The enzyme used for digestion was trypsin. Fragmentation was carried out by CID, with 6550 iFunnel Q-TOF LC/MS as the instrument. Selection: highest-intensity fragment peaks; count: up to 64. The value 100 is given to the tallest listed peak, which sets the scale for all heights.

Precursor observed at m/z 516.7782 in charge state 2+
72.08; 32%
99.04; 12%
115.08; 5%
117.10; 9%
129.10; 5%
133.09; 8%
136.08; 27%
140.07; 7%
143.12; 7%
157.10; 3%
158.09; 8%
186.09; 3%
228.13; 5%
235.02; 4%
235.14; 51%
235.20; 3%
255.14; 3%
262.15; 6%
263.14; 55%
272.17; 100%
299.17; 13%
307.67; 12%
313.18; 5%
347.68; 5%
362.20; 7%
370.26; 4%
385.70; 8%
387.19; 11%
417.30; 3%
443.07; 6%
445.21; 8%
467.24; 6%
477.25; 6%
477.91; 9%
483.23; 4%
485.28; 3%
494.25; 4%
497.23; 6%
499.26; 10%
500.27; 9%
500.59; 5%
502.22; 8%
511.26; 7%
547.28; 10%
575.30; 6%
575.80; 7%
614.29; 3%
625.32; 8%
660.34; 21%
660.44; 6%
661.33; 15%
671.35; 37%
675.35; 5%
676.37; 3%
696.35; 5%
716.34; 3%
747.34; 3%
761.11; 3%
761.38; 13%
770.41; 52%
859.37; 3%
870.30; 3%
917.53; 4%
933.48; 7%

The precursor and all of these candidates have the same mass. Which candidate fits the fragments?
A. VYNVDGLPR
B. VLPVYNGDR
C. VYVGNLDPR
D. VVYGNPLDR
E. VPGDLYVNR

C, peptide VYVGNLDPR.

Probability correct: 0.99
Peak labels: 272.17 = y2; 387.19 = y3; 500.27 = y4; 307.67 = y5^2; 671.35 = y6; 770.41 = y7; 385.70 = y7^2; 933.48 = y8; 467.24 = y8^2; 263.14 = b2; 761.38 = b7; 158.09 = y1-NH3; 255.14 = y2-NH3; 235.14 = a2; 157.10 = internal-VG; 228.13 = internal-NL; 72.08 = imm V; 136.08 = imm Y